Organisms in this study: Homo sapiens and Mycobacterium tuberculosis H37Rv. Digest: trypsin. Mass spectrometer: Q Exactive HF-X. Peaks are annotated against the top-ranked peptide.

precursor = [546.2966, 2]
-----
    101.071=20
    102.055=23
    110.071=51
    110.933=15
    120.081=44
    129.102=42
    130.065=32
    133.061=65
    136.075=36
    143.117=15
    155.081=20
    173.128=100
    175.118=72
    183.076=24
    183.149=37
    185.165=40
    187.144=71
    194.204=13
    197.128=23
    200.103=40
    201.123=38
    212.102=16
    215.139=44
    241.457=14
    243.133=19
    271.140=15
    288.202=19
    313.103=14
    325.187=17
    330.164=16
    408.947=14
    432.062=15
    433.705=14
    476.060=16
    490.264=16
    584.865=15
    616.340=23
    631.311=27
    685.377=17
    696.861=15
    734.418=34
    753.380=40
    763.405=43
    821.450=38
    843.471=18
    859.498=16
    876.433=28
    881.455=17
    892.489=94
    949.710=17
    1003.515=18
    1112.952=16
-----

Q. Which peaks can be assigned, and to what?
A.
- 892.489: y8
- 175.118: y1
- 120.081: F immonium
- 200.103: b2
- 821.450: y7
- 734.418: y6
- 183.076: b2-NH3
- 102.055: E immonium
- 101.071: Q immonium
- 288.202: y2
- 1003.515: y9-NH3
- 271.140: b3

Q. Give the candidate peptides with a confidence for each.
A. AQASGFEIIR, near certain, 99%

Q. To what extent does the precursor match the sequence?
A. The expected m/z is 546.2958, making the error +1.4 ppm.

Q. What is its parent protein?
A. Putative succinyl-diaminopimelate desuccinylase DapE (dapE, P9WHS9, Mycobacterium tuberculosis), residues 38 to 47.

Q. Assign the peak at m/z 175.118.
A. You are looking at y1 at m/z 175.118, which corresponds to the last residue (R), charge 1+.